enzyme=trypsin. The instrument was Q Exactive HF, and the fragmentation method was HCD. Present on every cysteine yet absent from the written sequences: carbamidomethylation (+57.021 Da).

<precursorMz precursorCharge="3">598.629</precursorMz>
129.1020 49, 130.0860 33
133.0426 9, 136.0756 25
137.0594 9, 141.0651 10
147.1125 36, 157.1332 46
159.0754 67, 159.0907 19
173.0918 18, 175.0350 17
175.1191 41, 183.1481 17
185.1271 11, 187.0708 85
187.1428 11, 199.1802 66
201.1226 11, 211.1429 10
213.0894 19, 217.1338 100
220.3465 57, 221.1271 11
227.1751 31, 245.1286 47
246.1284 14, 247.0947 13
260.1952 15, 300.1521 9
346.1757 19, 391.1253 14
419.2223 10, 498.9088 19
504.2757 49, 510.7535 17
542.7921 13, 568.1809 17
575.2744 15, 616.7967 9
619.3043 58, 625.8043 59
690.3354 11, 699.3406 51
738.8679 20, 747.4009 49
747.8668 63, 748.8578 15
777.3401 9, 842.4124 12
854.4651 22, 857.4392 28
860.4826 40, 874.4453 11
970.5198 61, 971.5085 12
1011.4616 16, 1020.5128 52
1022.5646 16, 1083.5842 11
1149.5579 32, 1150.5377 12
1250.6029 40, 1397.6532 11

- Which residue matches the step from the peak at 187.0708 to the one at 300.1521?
  Peak-to-peak difference 113.0813; matches leucine or isoleucine (L/I), residue mass 113.0841.

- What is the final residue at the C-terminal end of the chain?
  Arginine, R.

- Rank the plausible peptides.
  DALPFTECLKDTVER
Reliability: 99%

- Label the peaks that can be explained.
  217.1338 (internal-PF-CO), 187.0708 (b2), 159.0754 (a2), 747.8668 (y12(2+)), 625.8043 (y10(2+)), 619.3043 (y5), 1020.5128 (y8), 699.3406 (y11(2+)), 747.4009 (y6), 504.2757 (y4), 245.1286 (internal-PF), 157.1332 (internal-AL-CO), 175.1191 (y1), 1250.6029 (y10), 860.4826 (y7), 1149.5579 (y9), 738.8679 (y12-H2O(2+)), 346.1757 (internal-PFT), 498.9088 (y12(3+)), 510.7535 (y8(2+)), 183.1481 (internal-LP-CO), 575.2744 (y9(2+)), 391.1253 (internal-TEC), 690.3354 (y11-H2O(2+)), 201.1226 (internal-TV), 1397.6532 (y11), 185.1271 (internal-AL), 211.1429 (internal-LP), 300.1521 (b3), 133.0426 (Imm-C(cam)), 616.7967 (y10-H2O(2+))